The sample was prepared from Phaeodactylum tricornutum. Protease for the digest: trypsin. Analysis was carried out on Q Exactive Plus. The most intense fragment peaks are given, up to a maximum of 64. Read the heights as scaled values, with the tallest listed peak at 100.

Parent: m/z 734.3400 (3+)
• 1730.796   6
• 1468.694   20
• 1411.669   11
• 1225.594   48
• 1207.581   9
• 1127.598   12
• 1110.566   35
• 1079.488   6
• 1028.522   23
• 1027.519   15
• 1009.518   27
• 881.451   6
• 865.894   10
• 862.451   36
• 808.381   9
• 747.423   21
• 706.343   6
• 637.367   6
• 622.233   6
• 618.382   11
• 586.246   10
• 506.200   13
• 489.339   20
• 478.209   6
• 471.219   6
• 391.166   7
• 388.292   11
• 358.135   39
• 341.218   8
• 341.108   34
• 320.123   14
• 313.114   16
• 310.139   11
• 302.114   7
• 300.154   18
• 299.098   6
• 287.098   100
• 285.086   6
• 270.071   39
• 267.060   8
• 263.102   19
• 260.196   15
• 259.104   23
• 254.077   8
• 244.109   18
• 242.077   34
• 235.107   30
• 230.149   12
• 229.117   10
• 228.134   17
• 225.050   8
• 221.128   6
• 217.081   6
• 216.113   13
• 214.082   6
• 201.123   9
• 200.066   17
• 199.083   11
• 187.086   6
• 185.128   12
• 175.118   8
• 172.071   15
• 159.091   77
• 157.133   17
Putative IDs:
  [+57.0215]-NDAIDFGWDTFDEETKLK: more likely than not
  ND[+57.0215]AIDFGWDTFDEETKLK: less likely
Protein: Uncharacterized protein (PTTT1_LOCUS15334, A0A8J9T9Z0); Location: 106-123; Protein's organism: Phaeodactylum tricornutum; Observed mass: 2199.998 Da
Annotated peaks (first sequence):
internal AI-CO: 157.133
imm W: 159.091
b1: 172.071
internal AI: 185.128
internal ID-CO: 201.123
internal GW-CO: 216.113
internal DT: 217.081
internal ID: 229.117
internal TK: 230.149
internal DF-CO: 235.107
internal GW: 244.109
a2: 259.104
y2: 260.196
internal DF: 263.102
b2-NH3: 270.071
b2: 287.098
internal DAI: 300.154
internal WD: 302.114
internal DFG: 320.123
b3-NH3: 341.108
b3: 358.135
y3: 388.292
b4: 471.219
y4: 489.339
internal DFGW: 506.200
b5: 586.246
y5: 618.382
y11(2+): 706.343
y6: 747.423
y13(2+): 808.381
y7: 862.451
y14(2+): 865.894
y8: 1009.518
y9: 1110.566
y10-H2O: 1207.581
y10: 1225.594
y11: 1411.669
y12: 1468.694
y14: 1730.796